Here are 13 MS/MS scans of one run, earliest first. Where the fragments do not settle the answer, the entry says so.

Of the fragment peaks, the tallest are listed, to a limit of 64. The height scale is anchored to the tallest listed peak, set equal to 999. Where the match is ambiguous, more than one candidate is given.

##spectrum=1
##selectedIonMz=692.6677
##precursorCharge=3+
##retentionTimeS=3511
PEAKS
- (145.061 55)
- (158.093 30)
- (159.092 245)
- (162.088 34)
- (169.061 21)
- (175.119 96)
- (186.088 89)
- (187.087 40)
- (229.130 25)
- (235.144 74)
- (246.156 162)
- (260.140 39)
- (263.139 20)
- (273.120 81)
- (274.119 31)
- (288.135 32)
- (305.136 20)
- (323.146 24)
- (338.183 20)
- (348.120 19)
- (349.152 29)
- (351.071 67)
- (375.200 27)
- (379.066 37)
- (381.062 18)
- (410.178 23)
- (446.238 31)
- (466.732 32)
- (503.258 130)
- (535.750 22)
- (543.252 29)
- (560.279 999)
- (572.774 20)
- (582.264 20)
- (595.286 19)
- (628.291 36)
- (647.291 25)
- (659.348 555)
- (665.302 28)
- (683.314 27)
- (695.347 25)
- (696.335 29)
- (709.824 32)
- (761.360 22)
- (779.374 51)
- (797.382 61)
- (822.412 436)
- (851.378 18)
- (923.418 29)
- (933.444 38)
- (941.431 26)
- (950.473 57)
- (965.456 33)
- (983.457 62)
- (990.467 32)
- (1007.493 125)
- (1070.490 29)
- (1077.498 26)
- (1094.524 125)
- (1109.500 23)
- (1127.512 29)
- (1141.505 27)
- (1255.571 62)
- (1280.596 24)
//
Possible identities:
  NAHSATTWSGQYVGGAEARI 70%
Precursor neutral mass: 2074.981 Da
Peak labels: b2+ = 186.088, b3+ = 323.146, b4+ = 410.178, b6+ = 582.264, b7+ = 683.314, b11+ = 1141.505, b2-NH3+ = 169.061, b3-H2O+ = 305.136, b7-H2O+ = 665.302, b8-H2O+ = 851.378, a2+ = 158.093, immonium W = 159.092

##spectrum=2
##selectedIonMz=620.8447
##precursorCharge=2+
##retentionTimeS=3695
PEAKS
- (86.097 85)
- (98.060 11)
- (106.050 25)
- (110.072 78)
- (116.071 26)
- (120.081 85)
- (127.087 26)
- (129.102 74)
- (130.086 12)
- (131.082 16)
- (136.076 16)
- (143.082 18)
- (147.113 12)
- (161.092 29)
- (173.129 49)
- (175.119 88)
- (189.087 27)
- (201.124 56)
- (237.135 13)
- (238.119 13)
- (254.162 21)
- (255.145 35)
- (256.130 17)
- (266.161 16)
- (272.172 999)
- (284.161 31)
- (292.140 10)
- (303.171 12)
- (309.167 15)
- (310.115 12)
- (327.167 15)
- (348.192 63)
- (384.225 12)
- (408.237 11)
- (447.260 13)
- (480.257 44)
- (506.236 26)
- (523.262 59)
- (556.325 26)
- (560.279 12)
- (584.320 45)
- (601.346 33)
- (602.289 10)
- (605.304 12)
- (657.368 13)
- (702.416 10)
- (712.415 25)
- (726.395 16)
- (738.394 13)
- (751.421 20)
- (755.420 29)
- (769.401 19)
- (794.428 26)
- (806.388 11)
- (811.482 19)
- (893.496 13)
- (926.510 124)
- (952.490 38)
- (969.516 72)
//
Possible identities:
  SLFVHK[+43.0058]VDPR 85%
Modified residues: carbamylation on K6; Monoisotopic mass: 1239.6724 Da; Bonds covered: 7 of 9; Precursor neutral mass: 1239.675 Da; Residues whose order the peaks leave open: S1-L2, V7-D8
Peak labels: y1+ = 175.119, y2+ = 272.172, y5+ = 657.368, y6+ = 794.428, y7+ = 893.496, b2+ = 201.124, b3+ = 348.192, b4+ = 447.260, b5+ = 584.320, b6+ = 755.420, b8+ = 969.516, y2-H2O+ = 254.162, y2-NH3+ = 255.145, b6-NH3+ = 738.394, b8-NH3+ = 952.490, a2+ = 173.129, a5+ = 556.325, int(VH) = 237.135, int(HK[+43.0058]) = 309.167, int(VHK[+43.0058]) = 408.237, int(HK[+43.0058]VD) = 523.262, immonium L/I = 86.097, immonium H = 110.072, immonium F = 120.081

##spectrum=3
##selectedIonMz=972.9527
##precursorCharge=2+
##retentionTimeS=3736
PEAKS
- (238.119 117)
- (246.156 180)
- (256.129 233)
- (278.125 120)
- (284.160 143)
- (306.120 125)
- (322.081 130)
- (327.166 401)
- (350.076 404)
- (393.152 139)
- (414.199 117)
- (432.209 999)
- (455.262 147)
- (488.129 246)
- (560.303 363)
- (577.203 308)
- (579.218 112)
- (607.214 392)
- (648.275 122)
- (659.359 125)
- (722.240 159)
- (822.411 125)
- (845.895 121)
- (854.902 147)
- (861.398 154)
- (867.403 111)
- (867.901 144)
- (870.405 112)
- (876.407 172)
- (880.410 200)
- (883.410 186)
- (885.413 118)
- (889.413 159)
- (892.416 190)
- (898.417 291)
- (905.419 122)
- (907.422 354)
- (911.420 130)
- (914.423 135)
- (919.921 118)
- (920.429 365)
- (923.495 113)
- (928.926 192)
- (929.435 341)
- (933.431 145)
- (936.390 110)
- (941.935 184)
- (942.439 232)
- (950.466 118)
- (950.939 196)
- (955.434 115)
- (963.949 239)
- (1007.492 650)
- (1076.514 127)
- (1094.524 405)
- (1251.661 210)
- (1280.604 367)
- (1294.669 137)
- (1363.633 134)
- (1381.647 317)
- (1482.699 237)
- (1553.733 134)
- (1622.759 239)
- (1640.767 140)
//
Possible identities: unassigned
Precursor neutral mass: 1943.891 Da

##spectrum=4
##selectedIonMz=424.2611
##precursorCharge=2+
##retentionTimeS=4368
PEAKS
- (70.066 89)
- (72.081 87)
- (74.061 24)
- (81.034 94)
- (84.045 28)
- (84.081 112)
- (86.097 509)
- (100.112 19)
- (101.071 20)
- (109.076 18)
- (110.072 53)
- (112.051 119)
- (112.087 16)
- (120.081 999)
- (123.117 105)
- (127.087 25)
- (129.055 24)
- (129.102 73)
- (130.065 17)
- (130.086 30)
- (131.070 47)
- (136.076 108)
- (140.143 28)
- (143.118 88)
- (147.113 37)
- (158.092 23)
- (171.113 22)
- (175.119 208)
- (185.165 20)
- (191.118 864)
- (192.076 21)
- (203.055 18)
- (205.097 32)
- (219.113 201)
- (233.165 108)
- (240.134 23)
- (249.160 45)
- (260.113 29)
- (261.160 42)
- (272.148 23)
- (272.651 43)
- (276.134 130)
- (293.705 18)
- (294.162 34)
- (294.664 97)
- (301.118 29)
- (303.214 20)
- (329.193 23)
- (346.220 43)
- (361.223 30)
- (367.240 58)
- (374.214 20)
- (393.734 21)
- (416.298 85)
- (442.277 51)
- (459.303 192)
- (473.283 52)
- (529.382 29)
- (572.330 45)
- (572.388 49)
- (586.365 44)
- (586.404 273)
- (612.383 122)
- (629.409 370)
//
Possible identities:
  AFGILK[+43.0058]R 90%
Modified residues: carbamylation on K6; Monoisotopic mass: 846.5076 Da; Bonds covered: 5 of 6; Precursor neutral mass: 846.508 Da; Residues whose order the peaks leave open: A1-F2
Peak labels: y1+ = 175.119, y2+ = 346.220, y3+ = 459.303, y4+ = 572.388, y5+ = 629.409, b2+ = 219.113, b3+ = 276.134, y1-NH3+ = 158.092, y2-NH3+ = 329.193, y3-NH3+ = 442.277, y5-NH3+ = 612.383, a2+ = 191.118, int(GI-CO) = 143.118, int(GI) = 171.113, int(FG) = 205.097, immonium L/I = 86.097, immonium R-NH3 = 112.087, immonium F = 120.081

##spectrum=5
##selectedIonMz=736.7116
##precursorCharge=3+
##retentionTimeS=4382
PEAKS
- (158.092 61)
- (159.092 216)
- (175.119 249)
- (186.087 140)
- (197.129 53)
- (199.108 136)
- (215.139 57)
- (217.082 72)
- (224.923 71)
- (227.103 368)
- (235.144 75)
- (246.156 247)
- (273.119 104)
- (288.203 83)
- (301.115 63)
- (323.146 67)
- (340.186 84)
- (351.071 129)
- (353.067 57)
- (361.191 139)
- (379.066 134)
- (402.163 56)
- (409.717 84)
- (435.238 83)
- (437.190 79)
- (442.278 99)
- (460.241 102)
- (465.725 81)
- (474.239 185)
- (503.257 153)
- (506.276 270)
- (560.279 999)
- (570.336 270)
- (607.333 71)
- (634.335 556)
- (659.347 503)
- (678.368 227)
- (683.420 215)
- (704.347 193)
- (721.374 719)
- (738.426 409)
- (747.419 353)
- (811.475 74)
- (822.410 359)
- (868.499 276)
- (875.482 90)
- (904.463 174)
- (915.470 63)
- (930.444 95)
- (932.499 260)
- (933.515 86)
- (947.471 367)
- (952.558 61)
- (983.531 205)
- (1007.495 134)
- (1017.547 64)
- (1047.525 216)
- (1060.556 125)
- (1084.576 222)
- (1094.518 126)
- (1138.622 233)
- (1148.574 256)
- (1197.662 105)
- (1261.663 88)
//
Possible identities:
  K[+43.0058]IHNANPELTDGQIQAM[+15.9949]LR 65%
  [+43.0058]-KIHNANPELTDGQIQAM[+15.9949]LR 20%
Precursor neutral mass: 2207.113 Da
Peak labels (first sequence): y1+ = 175.119, y2+ = 288.203, y3+ = 435.238, y4+ = 506.276, y5+ = 634.335, y6+ = 747.419, y7+ = 875.482, y8+ = 932.499, y9+ = 1047.525, y10+ = 1148.574, y11+ = 1261.663, b5+ = 607.333, b6+ = 721.374, b6++ = 361.191, b7++ = 409.717, b8+ = 947.471, b8++ = 474.239, b9+ = 1060.556, y1-NH3+ = 158.092, y4-CH4SO+ = 442.278, y5-CH4SO+ = 570.336, y6-CH4SO+ = 683.420, y7-CH4SO+ = 811.475, y8-CH4SO+ = 868.499, y8-NH3+ = 915.470, y9-CH4SO+ = 983.531, y10-CH4SO+ = 1084.576, y11-CH4SO+ = 1197.662, b6-NH3+ = 704.347, b8-NH3+ = 930.444, b8-NH3++ = 465.725, int(DGQ) = 301.115, int(HNA) = 323.146, int(PEL) = 340.186, int(TDGQ) = 402.163, int(HNAN) = 437.190

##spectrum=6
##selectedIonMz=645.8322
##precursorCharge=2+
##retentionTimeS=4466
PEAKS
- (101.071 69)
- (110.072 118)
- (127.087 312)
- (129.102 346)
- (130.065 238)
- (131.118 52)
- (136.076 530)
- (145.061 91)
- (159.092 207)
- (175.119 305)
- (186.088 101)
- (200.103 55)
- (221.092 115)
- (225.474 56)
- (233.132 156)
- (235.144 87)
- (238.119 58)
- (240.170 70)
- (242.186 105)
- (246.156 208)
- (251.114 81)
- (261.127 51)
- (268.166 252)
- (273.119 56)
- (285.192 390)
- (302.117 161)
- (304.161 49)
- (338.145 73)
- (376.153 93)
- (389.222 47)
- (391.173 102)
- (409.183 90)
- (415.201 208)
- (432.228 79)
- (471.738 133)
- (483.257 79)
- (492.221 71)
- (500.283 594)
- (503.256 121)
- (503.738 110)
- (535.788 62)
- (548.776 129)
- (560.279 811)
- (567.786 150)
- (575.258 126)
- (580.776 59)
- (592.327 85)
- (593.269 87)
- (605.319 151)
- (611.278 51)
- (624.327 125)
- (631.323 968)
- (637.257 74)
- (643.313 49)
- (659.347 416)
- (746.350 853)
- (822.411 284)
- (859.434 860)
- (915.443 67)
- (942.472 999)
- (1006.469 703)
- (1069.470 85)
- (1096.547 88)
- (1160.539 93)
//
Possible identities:
  IK[+43.0058]M[+15.9949]IDMPVER 65%
  [+43.0058]-IKM[+15.9949]IDMPVER 25%
Precursor neutral mass: 1289.650 Da
Peak labels (first sequence): y1+ = 175.119, y2+ = 304.161, y4+ = 500.283, y5+ = 631.323, y6+ = 746.350, y7+ = 859.434, y8+ = 1006.469, y8++ = 503.738, b2+ = 285.192, b3+ = 432.228, y4-NH3+ = 483.257, y8-CH4SO+ = 942.472, y8-CH4SO++ = 471.738, y9-NH3+ = 1160.539, y9-NH3++ = 580.776, b2-NH3+ = 268.166, b3-NH3+ = 415.201, b5-NH3+ = 643.313, int(M[+15.9949]I-CO) = 233.132, int(M[+15.9949]I) = 261.127, int(M[+15.9949]ID) = 376.153

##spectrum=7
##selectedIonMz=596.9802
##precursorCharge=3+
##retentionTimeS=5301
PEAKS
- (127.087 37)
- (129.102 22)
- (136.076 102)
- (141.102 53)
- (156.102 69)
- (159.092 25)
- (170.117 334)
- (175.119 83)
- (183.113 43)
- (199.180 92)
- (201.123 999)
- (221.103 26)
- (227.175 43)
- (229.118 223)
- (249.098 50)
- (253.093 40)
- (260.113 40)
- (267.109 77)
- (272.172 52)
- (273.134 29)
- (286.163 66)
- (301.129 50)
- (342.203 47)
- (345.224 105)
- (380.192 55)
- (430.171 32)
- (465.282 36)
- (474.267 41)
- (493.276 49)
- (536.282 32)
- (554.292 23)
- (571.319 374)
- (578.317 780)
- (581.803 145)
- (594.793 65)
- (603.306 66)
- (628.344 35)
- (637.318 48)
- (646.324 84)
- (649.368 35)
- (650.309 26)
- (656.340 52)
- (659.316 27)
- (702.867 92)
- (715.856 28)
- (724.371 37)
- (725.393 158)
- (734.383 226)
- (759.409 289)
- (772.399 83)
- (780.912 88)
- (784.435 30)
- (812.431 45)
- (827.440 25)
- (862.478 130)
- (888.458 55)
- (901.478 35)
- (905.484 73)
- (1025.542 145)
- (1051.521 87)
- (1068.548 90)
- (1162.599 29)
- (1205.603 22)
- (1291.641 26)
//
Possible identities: not identified
Precursor neutral mass: 1787.919 Da

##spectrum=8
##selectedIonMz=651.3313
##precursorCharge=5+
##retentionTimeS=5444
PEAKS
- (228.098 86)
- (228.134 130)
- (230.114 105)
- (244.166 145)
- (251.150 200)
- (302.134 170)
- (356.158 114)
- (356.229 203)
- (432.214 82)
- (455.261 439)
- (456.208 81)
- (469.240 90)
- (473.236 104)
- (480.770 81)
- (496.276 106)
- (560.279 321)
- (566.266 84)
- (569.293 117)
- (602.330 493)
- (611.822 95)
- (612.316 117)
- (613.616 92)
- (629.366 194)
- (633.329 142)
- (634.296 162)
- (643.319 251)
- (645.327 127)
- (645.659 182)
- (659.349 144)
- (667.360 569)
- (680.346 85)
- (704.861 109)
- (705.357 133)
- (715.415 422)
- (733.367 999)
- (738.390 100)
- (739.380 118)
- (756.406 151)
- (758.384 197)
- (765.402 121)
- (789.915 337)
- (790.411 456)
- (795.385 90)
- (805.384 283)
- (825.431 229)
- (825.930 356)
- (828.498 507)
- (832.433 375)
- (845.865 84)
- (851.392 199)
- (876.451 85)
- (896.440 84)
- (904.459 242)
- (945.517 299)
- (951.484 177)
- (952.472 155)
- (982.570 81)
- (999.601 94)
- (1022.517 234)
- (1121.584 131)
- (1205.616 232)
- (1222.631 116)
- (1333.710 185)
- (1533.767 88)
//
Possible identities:
  INTQWLLTSGTTEANAW[+31.9898]KSTLVGHDTFTK 35%
Precursor neutral mass: 3251.620 Da
Peak labels: y4+ = 496.276, y7+ = 805.384, y8+ = 904.459, y11+ = 1205.616, y12+ = 1333.710, y12++ = 667.360, y22+++ = 795.385, b2+ = 228.134, b5+ = 643.319, b6+ = 756.406, y13-H2O+ = 1533.767, b6-H2O+ = 738.390, b6-NH3+ = 739.380

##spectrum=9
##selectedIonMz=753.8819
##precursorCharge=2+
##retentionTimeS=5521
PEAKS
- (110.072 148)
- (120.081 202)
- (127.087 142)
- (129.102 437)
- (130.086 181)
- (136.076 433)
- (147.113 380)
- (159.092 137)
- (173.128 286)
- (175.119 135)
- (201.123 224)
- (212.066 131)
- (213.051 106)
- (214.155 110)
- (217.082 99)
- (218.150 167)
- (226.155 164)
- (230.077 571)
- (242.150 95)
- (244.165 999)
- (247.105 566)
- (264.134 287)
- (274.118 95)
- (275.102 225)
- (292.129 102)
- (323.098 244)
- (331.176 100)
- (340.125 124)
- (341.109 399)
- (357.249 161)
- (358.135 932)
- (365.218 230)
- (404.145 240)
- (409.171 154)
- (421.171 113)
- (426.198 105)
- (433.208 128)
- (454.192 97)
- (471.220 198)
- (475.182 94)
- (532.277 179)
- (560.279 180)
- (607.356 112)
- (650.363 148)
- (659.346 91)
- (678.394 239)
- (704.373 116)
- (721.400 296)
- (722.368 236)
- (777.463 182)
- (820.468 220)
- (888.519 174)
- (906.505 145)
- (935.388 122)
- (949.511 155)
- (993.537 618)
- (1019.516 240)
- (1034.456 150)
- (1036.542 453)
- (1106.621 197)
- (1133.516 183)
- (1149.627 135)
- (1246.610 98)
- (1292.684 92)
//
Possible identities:
  DNQLSEVANK[+43.0058]FAK 90%
Modified residues: carbamylation on K10; Monoisotopic mass: 1505.7474 Da; Bonds covered: 10 of 12; Precursor neutral mass: 1505.749 Da; Residues whose order the peaks leave open: D1-N2, N9-K10
Peak labels: y1+ = 147.113, y2+ = 218.150, y3+ = 365.218, y5+ = 650.363, y6+ = 721.400, y7+ = 820.468, y8+ = 949.511, y9+ = 1036.542, y10+ = 1149.627, b2+ = 230.077, b3+ = 358.135, b4+ = 471.220, y1-H2O+ = 129.102, y1-NH3+ = 130.086, y2-NH3+ = 201.123, y6-NH3+ = 704.373, y9-NH3+ = 1019.516, b2-H2O+ = 212.066, b2-NH3+ = 213.051, b3-H2O+ = 340.125, b3-NH3+ = 341.109, b4-NH3+ = 454.192, immonium F = 120.081

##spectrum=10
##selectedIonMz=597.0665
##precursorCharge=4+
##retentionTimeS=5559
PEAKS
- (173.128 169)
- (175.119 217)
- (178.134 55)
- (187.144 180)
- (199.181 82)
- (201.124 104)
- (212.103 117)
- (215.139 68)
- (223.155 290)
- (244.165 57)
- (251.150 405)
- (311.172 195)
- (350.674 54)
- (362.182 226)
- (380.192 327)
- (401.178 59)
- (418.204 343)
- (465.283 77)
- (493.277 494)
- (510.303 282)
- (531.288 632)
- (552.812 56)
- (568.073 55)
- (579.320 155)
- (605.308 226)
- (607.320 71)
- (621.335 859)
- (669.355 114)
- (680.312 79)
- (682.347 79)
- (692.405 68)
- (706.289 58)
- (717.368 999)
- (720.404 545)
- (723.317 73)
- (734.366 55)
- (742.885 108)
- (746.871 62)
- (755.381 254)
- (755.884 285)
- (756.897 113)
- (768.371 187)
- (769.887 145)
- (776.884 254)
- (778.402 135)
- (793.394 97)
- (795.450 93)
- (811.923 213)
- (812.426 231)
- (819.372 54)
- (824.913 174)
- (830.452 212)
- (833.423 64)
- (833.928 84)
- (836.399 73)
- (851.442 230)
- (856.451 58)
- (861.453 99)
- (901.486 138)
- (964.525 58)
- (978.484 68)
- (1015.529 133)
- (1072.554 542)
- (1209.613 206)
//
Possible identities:
  HIEIQVLGDK[+43.0058]HGNALWLNER 65%
Precursor neutral mass: 2384.237 Da
Peak labels: y1+ = 175.119, y3+ = 418.204, y4+ = 531.288, y5+ = 717.368, y6+ = 830.452, y7+ = 901.486, y8+ = 1015.529, y9+ = 1072.554, y10+ = 1209.613, y10++ = 605.308, y13++ = 776.884, y14++ = 833.423, y17+++ = 669.355, b2+ = 251.150, b3+ = 380.192, b4+ = 493.277, b5+ = 621.335, b5++ = 311.172, b6+ = 720.404, b13++ = 742.885, b14++ = 778.402, y3-NH3+ = 401.178, y5-NH3++ = 350.674, y11-NH3++ = 682.347, y13-NH3++ = 768.371, y14-NH3++ = 824.913, b3-H2O+ = 362.182, b13-NH3++ = 734.366, b14-NH3++ = 769.887, a2+ = 223.155, a4+ = 465.283, a6+ = 692.405, y14++ M+1 = 833.928

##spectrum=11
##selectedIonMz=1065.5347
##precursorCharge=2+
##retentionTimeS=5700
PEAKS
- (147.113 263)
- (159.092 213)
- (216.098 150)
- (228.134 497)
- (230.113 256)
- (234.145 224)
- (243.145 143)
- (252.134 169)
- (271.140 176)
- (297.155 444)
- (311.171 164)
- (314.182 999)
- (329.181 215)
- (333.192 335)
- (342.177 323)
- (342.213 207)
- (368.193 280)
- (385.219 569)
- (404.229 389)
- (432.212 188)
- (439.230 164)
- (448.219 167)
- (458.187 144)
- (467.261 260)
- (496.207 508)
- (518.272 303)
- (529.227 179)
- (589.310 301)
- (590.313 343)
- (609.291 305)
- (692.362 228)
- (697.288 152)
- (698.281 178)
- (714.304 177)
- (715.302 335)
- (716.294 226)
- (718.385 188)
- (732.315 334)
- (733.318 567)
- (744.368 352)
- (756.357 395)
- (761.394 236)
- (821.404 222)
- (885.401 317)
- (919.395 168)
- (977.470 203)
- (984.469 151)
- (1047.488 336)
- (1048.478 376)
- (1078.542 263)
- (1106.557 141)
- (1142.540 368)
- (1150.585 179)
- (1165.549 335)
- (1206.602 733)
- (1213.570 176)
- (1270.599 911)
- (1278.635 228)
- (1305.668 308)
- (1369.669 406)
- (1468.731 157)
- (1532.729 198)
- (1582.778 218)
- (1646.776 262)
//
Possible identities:
  AAK[+43.0058]AVNYVGAGTVEFIM[+15.9949]DSK 90%
Modified residues: carbamylation on K3 and oxidation on M17; Monoisotopic mass: 2129.0463 Da; Bonds covered: 15 of 19; Precursor neutral mass: 2129.055 Da; Residues whose order the peaks leave open: A1-K3, G11-T12, M17-D18
Peak labels: y1+ = 147.113, y2+ = 234.145, y4+ = 496.207, y5+ = 609.291, y6+ = 756.357, y7+ = 885.401, y8+ = 984.469, y10+ = 1142.540, y11+ = 1213.570, y12+ = 1270.599, y13+ = 1369.669, y14+ = 1532.729, y15+ = 1646.776, b3+ = 314.182, b4+ = 385.219, b7+ = 761.394, y4-CH4SO+ = 432.212, y6-CH4SO+ = 692.362, y7-CH4SO+ = 821.404, y10-CH4SO+ = 1078.542, y12-CH4SO+ = 1206.602, y13-CH4SO+ = 1305.668, y14-CH4SO+ = 1468.731, y15-CH4SO+ = 1582.778, b3-NH3+ = 297.155, b4-NH3+ = 368.193, b5-NH3+ = 467.261, b7-NH3+ = 744.368, int(VGA) = 228.134, int(AGT) = 230.113, int(AK[+43.0058]) = 243.145, int(AGTV) = 329.181, int(K[+43.0058]AV) = 342.213, int(AVNY) = 448.219

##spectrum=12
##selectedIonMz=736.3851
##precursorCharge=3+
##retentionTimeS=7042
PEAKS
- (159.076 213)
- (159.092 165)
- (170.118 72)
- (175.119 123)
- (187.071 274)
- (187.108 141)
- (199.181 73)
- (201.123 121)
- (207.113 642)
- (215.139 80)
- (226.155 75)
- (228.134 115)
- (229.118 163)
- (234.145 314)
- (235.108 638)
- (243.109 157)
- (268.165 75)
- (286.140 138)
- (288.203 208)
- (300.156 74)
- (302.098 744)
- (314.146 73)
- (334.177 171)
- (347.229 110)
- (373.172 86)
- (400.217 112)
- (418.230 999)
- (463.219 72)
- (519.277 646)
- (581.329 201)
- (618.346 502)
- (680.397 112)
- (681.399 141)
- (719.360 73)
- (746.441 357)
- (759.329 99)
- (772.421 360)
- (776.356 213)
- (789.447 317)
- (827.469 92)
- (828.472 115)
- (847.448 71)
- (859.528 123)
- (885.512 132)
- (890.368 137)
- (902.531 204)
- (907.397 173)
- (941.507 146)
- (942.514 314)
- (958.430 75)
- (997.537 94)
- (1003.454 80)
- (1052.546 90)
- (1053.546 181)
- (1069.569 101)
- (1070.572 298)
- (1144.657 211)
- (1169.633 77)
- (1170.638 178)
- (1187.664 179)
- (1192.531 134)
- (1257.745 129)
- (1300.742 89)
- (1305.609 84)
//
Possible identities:
  AYVEANQMLGDLIK[+43.0058]VTPSSK 90%
Modified residues: carbamylation on K14; Monoisotopic mass: 2206.1304 Da; Bonds covered: 13 of 19; Precursor neutral mass: 2206.133 Da; Residues whose order the peaks leave open: A1-Y2, A5-Q7, G10-D11, P17-S18, S19-K20
Peak labels: y2+ = 234.145, y4+ = 418.230, y5+ = 519.277, y6+ = 618.346, y7+ = 789.447, y8+ = 902.531, y11+ = 1187.664, y12+ = 1300.742, b2+ = 235.108, b3+ = 334.177, b4+ = 463.219, b7+ = 776.356, b8+ = 907.397, b11+ = 1192.531, b12+ = 1305.609, y4-H2O+ = 400.217, y7-NH3+ = 772.421, y8-NH3+ = 885.512, y11-NH3+ = 1170.638, b7-NH3+ = 759.329, b8-NH3+ = 890.368, b9-NH3+ = 1003.454, a2+ = 207.113, int(VT) = 201.123, int(VE) = 229.118, int(NQ) = 243.109, int(LGD) = 286.140, int(VEA) = 300.156, int(ANQ) = 314.146, int(TPSS) = 373.172

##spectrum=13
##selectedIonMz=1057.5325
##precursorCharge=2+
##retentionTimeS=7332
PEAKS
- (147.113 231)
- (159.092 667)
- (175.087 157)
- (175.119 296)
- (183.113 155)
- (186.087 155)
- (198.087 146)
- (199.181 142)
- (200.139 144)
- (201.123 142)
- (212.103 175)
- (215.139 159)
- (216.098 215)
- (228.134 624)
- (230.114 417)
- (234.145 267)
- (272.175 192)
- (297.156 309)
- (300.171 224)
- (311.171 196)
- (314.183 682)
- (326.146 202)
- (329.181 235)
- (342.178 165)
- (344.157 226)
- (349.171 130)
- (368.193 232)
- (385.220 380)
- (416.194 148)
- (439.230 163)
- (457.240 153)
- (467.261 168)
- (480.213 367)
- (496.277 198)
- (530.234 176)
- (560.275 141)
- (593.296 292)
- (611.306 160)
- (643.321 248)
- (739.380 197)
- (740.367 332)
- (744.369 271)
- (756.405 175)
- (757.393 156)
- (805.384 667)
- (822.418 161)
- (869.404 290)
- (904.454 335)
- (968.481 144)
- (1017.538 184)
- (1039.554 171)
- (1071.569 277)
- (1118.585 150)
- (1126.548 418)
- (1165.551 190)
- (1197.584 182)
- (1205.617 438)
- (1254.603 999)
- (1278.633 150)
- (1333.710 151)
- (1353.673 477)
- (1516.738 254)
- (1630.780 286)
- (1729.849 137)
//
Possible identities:
  AAK[+43.0058]AVNYVGAGTVEFIMDSK 90%
Modified residues: carbamylation on K3; Monoisotopic mass: 2113.0514 Da; Bonds covered: 16 of 19; Precursor neutral mass: 2113.050 Da; Residues whose order the peaks leave open: A1-K3, G11-T12
Peak labels: y1+ = 147.113, y2+ = 234.145, y3+ = 349.171, y4+ = 480.213, y5+ = 593.296, y6+ = 740.367, y7+ = 869.404, y8+ = 968.481, y10+ = 1126.548, y11+ = 1197.584, y12+ = 1254.603, y13+ = 1353.673, y14+ = 1516.738, y15+ = 1630.780, y16+ = 1729.849, b3+ = 314.183, b4+ = 385.220, b3-NH3+ = 297.156, b4-NH3+ = 368.193, b5-NH3+ = 467.261, b7-NH3+ = 744.369, int(TV-H2O) = 183.113, int(GAG) = 186.087, int(TV) = 201.123, int(AGT-H2O) = 212.103, int(VGA) = 228.134, int(AGT) = 230.114, int(AGTV) = 329.181

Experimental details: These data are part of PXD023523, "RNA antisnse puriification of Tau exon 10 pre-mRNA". Taxonomy: Homo sapiens. UV crosslinking (600 mJ/cm2), lysis, biotinylated 90-mer DNA probe capture of target RNA on streptavidin beads, tryptic digestion; nanoLC C18 120 min gradient on Q Exactive HF, top-20 DDA; Proteome Discoverer 2.2. Enzyme: trypsin. Data were collected with HCD fragmentation on Q Exactive HF.